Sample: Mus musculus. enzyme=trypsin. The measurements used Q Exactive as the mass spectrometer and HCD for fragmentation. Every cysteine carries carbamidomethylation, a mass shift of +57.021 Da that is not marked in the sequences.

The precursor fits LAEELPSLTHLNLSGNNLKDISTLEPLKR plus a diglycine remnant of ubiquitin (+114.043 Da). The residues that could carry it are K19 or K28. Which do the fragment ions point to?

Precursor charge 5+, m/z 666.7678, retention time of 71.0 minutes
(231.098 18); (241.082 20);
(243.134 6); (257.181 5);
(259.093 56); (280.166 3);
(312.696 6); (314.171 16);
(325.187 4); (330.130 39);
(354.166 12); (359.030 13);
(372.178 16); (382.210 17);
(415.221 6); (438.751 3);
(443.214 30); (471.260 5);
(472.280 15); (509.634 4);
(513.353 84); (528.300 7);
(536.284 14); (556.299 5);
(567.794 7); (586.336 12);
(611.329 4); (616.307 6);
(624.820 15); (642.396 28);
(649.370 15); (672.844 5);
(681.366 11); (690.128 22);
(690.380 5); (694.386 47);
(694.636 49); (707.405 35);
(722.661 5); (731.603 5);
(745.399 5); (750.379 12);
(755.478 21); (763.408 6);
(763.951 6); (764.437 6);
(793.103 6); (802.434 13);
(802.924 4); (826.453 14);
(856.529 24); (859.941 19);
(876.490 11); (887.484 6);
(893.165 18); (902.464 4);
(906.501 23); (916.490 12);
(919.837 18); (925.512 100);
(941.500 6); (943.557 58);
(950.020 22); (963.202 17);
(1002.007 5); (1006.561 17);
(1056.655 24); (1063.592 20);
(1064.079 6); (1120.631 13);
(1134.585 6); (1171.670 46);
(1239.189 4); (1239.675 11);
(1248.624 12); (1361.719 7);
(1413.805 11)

The location is K19: LAEELPSLTHLNLSGNNLK[GG]DISTLEPLKR. K19 fits y4 at 513.353, y8 at 943.557 and y10 at 1171.670; the alternative, K28, fails to.

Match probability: 99%
Marked peaks: 231.098: int. EE-CO | 241.082: int. EE-H2O | 243.134: int. EL | 257.181: y4 2+ | 259.093: int. EE | 312.696: y5-H2O 2+ | 314.171: b3 | 330.130: int. AEE | 354.166: int. EEL-H2O | 372.178: int. EEL | 415.221: a4 | 443.214: b4 | 471.260: int. LK[GG]D | 472.280: y8 2+ | 509.634: y12 3+ | 513.353: y4 | 528.300: a5 | 536.284: int. PSLTH | 556.299: b5 | 586.336: y10 2+ | 642.396: y5 | 649.370: int. PSLTHL | 707.405: y11 2+ | 755.478: y6 | 763.951: y12 2+ | 826.453: y21 3+ | 856.529: y7 | 893.165: y23 3+ | 902.464: b17 2+ | 906.501: y15 2+ | 925.512: y24 3+ | 941.500: y16-NH3 2+ | 943.557: y8 | 950.020: y16 2+ | 963.202: y25 3+ | 1006.561: y17 2+ | 1056.655: y9 | 1063.592: y18 2+ | 1171.670: y10 | 1239.189: y21 2+ | 1413.805: y11